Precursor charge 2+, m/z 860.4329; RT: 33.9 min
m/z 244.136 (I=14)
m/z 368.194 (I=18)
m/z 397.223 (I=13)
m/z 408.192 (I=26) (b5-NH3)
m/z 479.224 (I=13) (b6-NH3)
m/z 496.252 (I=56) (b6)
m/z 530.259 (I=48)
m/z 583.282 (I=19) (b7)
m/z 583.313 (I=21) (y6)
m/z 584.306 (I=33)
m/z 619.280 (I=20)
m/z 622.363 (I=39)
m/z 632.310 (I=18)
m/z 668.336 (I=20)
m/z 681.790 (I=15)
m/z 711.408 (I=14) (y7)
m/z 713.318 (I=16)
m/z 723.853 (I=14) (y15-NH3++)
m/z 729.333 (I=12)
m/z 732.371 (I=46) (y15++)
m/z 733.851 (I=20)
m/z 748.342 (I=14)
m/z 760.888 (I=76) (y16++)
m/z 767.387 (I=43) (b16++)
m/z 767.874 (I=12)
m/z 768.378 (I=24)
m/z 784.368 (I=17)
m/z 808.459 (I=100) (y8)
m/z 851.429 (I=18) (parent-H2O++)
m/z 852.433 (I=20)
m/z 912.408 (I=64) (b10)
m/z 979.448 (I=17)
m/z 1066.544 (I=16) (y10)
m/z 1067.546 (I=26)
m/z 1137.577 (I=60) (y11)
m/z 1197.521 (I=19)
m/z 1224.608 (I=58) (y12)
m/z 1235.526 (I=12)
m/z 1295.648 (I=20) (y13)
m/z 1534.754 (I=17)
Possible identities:
1. AQGPAASAEEPKPVEAPA (very strong)
Modified residues: none
Elemental formula: C74H118N20O27
Calculated mass: 1718.8475 Da
Mass error: +2.2 ppm
Intensity explained: 59%
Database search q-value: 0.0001
Species: Homo sapiens
Residues whose order the peaks leave open: A1-Q2, P4-A5, P13-A16, P17-A18

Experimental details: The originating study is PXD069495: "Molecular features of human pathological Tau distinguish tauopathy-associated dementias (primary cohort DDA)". The sample derives from Homo sapiens. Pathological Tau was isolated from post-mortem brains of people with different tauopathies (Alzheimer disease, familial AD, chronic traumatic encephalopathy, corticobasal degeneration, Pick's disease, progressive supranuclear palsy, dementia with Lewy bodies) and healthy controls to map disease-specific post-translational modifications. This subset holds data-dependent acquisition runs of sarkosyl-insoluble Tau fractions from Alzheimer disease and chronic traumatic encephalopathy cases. Sample conditions: material: cerebral cortex; clinical group: Alzheimer disease; extract: sarkosyl-insoluble fraction. Proteolysis was carried out with trypsin. The instrument used was timsTOF Pro.